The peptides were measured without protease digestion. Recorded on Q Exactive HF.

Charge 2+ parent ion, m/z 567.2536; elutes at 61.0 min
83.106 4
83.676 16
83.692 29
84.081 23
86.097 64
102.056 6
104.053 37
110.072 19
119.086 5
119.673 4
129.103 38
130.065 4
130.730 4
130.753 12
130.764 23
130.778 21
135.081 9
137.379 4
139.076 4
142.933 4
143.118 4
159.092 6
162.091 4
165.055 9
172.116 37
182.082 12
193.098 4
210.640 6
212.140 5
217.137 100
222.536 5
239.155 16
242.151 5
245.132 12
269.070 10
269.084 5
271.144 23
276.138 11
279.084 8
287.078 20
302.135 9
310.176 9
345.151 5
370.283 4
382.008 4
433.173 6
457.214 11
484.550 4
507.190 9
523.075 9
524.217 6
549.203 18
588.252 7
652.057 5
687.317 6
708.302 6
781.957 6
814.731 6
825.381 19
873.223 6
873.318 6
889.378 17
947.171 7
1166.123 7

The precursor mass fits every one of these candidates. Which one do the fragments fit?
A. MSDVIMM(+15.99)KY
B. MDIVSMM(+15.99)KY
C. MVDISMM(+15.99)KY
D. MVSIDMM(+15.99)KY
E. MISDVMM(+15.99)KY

The peptide is MISDVMM(+15.99)KY (E).

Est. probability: 95%
Ion assignments: 217.137 (a2), 86.097 (imm. L/I), 104.053 (imm. M), 84.081 (imm. K-NH3), 825.381 (y7-CH4SO), 889.378 (y7), 182.082 (y1), 245.132 (b2), 457.214 (y3), 302.135 (internal SDV), 310.176 (y2), 588.252 (y4), 433.173 (internal SDVM), 687.317 (y5)